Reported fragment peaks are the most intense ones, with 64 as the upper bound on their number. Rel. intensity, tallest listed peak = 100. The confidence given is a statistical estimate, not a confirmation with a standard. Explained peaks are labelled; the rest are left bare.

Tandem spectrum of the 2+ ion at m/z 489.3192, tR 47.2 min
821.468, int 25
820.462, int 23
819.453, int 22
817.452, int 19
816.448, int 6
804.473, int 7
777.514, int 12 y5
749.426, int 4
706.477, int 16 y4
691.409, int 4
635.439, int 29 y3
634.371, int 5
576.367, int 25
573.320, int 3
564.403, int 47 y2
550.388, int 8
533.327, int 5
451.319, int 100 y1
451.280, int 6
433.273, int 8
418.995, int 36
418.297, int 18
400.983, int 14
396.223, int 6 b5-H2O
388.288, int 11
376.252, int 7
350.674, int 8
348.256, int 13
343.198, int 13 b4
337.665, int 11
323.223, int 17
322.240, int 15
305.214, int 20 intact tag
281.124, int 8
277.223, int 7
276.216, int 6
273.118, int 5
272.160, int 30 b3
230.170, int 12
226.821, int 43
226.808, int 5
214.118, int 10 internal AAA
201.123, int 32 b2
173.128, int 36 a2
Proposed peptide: SIAAAIK(+304.21) (0.98)
Molecular formula: C38[13C]7H81N9[15N]2O12; Precursor error: -0.3 ppm; Share of listed intensity explained: 47%; From protein: Small ribosomal subunit protein uS3 (rpsC, Q6MJ20); Position in protein: 137-143; Organism: Bdellovibrio bacteriovorus; Measured neutral mass: 976.624 Da

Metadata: enzyme=trypsin. Source instrument: Orbitrap Fusion Lumos.